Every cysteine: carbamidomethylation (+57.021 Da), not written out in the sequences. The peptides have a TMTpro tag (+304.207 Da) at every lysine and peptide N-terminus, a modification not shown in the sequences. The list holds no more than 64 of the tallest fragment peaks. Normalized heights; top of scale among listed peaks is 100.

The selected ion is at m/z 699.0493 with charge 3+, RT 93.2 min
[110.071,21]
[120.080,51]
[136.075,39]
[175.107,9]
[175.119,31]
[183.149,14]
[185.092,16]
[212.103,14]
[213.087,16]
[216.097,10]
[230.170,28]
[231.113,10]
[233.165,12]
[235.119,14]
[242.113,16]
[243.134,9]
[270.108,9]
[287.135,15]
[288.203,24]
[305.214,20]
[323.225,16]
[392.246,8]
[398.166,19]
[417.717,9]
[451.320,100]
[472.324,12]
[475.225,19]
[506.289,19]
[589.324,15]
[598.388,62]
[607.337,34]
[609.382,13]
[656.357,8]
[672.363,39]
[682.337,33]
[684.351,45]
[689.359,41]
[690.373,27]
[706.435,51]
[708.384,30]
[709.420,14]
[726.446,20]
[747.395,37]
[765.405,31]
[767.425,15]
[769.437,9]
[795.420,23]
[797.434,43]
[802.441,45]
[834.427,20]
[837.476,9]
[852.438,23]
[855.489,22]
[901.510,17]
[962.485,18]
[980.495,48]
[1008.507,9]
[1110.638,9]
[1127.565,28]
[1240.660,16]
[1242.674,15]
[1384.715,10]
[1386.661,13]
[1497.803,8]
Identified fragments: imm F 120.08 | internal-SQ 216.10 | internal-LE 243.13 | whole tag 305.21 | y1 451.32 | b3 506.29 | b4-H2O 589.32 | y2 598.39 | b4 607.34 | b5-H2O 690.37 | b5 708.38 | y3-NH3 709.42 | y3 726.45 | b6-H2O 747.40 | b6 765.41 | y11^2 795.42 | b7-H2O 834.43 | y4-H2O 837.48 | b7 852.44 | y4 855.49 | b8-H2O 962.49 | b8 980.50 | b9 1127.57
Proposed sequence: GGSTTGSQFLEQFK
How sure: 99%
PTMs: only the fixed ones; Calculated mass: 2094.1243 Da; Bond coverage: 11 of 13; Residues the ladder does not order: G1-S3

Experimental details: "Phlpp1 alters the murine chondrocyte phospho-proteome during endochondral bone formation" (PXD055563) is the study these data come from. Taxon: Mus musculus. Sample details: material: chondrocytes; extract: total protein (unenriched); fraction: 08. Peptides were produced with trypsin as the protease. Instrument for these spectra: Orbitrap Fusion Lumos.